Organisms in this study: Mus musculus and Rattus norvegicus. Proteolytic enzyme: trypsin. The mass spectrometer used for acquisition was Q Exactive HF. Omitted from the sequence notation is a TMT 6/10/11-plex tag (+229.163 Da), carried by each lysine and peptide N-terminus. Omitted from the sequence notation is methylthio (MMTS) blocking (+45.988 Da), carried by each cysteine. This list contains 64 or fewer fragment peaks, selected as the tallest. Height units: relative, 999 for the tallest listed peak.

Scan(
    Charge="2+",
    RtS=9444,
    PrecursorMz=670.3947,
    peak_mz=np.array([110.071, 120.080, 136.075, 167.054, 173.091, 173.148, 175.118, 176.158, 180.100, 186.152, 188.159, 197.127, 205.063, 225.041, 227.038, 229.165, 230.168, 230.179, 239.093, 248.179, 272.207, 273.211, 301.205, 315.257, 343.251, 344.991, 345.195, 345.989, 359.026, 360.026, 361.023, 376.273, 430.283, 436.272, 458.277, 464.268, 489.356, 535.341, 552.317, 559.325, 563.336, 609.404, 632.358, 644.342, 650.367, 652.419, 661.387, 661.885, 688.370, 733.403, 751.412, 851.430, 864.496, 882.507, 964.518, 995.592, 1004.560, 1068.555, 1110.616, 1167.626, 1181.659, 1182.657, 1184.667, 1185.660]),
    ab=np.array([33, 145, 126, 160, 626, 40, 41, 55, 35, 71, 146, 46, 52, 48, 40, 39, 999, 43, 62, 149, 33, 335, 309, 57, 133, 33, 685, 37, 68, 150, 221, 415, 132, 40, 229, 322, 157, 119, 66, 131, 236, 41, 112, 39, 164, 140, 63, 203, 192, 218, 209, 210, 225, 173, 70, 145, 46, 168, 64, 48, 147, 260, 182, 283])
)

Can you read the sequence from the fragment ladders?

The 2+ precursor at m/z 670.3947 corresponds to a neutral mass of 1338.775 Da.

y series | from C-terminus | start H2O + H+ (19.018):
y1 376.273: +357.255 = K(+229.16)
y2 489.356: +113.083 = L/I
y3 652.419: +163.063 = Y
y5 882.507: +230.088 = a gap that fits E + T (order open)
y6 995.592: +113.085 = L/I
Intact peptide (MH+) less the final y ion: 344.19 = D with the terminal +229.16

b series, N-terminal residue first, counted from a proton (1.007):
b1 345.195: +344.188 = D with the terminal +229.16
b2 458.277: +113.082 = L/I
b3 559.325: +101.048 = T
b4 688.370: +129.045 = E
b5 851.430: +163.060 = Y
b6 964.518: +113.088 = L/I
Going from the last b ion to the whole peptide (MH+ minus water): 357.25 = K(+229.16)

DLTEYLK is the matched peptide, and its calculated mass is 1338.780 Da. The masses do not tell L from I, so that choice is not read from the ladders.

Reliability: 99%
Fragment matches: 230.17 [tag ion] | 345.20 [b1] | 376.27 [y1] | 458.28 [b2] | 864.50 [y5-H2O] | 851.43 [b5] | 661.89 [parent-NH3^2+] | 688.37 [b4] | 882.51 [y5] | 489.36 [y2] | 995.59 [y6] | 652.42 [y3] | 430.28 [a2] | 559.33 [b3] | 136.08 [imm(Y)] | 964.52 [b6] | 661.39 [parent-H2O^2+]